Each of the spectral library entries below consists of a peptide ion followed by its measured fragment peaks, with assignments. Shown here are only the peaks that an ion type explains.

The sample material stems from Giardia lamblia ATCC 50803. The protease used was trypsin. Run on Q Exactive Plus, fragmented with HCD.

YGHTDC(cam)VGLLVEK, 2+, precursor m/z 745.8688
[
	110.072; 100 = Imm-H
	129.102; 66 = y1-H2O
	130.086; 20 = y1-NH3
	133.043; 29 = Imm-C(cam)
	136.076; 47 = Imm-Y
	143.118; 14 = internal GL-CO
	147.113; 45 = y1
	171.113; 15 = internal GL
	258.144; 27 = y2-H2O
	276.155; 24 = y2
	358.151; 22 = b3
	375.224; 16 = y3
	626.824; 17 = y11-H2O 2+
	635.825; 22 = y11 2+
	658.415; 12 = y6
	736.867; 19 = precursor-H2O 2+
	737.369; 21 = precursor-NH3 2+
	1003.424; 19 = b9
	1032.534; 18 = y9
	1116.505; 17 = b10
	1133.602; 18 = y10
]
Chance of being right: 0.99

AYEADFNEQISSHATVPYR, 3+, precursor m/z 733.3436
[
	175.119; 44 = y1
	207.113; 100 = a2
	235.108; 56 = b2
	435.236; 47 = y3
	706.390; 18 = y6
	751.376; 17 = y13 2+
	882.428; 20 = y15 2+
	917.942; 17 = y16 2+
	918.451; 23 = y16 2+ isotope
	1017.515; 42 = y9
	1130.596; 21 = y10
]
Chance of being right: 0.99

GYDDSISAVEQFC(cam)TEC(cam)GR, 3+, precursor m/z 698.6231
[
	173.129; 44 = internal SI-CO
	175.119; 32 = y1
	193.097; 86 = a2
	201.123; 61 = internal SI
	221.092; 26 = b2
	229.118; 41 = internal VE
	232.140; 18 = y2
	240.098; 23 = internal EQ-H2O
	258.109; 18 = internal EQ
	258.144; 27 = internal SAV
	392.172; 40 = y3
	521.214; 37 = y4
	622.261; 79 = y5
	782.291; 100 = y6
	929.360; 81 = y7
	1057.418; 26 = y8
	1186.463; 36 = y9
]
Chance of being right: 0.99